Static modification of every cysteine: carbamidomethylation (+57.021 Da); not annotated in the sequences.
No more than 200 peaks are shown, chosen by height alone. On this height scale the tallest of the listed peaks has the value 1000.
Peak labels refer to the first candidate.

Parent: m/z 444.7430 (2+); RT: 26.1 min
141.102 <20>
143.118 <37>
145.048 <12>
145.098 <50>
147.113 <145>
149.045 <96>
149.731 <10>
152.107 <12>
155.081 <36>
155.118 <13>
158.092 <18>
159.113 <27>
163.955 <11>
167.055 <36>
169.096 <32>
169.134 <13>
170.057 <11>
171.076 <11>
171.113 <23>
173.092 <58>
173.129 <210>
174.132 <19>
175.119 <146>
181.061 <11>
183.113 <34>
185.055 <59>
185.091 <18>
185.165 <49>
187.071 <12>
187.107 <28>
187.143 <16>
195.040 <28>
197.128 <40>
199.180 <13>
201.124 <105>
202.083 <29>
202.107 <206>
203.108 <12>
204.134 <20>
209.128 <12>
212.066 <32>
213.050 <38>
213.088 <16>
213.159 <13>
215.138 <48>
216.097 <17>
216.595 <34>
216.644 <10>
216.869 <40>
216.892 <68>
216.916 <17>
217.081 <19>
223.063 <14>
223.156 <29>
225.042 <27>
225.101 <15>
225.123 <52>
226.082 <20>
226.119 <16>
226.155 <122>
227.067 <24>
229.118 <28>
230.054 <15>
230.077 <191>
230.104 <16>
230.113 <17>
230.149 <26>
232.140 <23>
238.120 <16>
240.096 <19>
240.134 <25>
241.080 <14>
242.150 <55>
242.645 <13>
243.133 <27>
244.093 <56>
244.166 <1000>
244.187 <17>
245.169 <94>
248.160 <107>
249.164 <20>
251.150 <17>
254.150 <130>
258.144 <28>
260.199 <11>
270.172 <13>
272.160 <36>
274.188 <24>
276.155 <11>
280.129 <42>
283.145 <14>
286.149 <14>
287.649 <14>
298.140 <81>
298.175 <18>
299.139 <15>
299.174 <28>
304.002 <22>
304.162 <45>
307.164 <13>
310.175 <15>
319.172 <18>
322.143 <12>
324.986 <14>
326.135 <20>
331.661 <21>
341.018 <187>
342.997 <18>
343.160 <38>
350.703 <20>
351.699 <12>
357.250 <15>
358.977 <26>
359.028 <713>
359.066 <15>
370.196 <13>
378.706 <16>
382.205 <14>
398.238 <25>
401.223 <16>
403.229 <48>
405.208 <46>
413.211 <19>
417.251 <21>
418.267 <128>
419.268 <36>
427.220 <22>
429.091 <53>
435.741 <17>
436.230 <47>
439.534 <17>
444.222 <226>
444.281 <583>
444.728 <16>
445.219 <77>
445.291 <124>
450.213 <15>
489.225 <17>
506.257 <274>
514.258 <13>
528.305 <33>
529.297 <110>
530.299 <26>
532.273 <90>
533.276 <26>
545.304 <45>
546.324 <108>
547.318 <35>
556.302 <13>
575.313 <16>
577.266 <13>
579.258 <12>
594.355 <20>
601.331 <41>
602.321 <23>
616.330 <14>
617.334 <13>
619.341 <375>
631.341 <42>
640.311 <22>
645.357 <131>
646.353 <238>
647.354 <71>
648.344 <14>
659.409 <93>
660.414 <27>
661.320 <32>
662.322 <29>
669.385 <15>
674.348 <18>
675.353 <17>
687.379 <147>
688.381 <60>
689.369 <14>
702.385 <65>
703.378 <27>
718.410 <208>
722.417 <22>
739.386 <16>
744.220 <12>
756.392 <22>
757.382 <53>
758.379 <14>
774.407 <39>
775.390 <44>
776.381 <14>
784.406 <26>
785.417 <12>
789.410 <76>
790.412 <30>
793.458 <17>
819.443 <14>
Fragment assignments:
* 175.119 = y1
* 274.188 = y2
* 403.229 = y3
* 532.273 = y4
* 631.341 = y5
* 702.385 = y6
* 789.410 = y7
* 187.107 = b2
* 258.144 = b3
* 158.092 = y1-NH3
* 514.258 = y4-H2O
* 307.164 = y5-H2O 2+
* 169.096 = b2-H2O
* 240.134 = b3-H2O
* 159.113 = a2
* 230.149 = a3
* 435.741 = prec-H2O 2+
* 436.230 = prec-NH3 2+
* 533.276 = y4 M+1
* 790.412 = y7 M+1
Best candidate: VSAVEEVR
Assignment confidence: 90%
PTMs: none
Molecular formula: C37H65N11O14
Precursor mass error: +0.2 ppm
Intensity explained: 8%
Protein: Golgi associated, gamma adaptin ear containing, ARF binding protein 2 (GGA2, F1MKY0)
Location: 236-243
Precursor neutral mass: 887.471 Da

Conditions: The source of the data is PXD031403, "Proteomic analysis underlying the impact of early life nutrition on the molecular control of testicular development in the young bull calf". The sample analysed here came from Bos taurus. Proteolysis was carried out with trypsin. Setup: Q Exactive, HCD.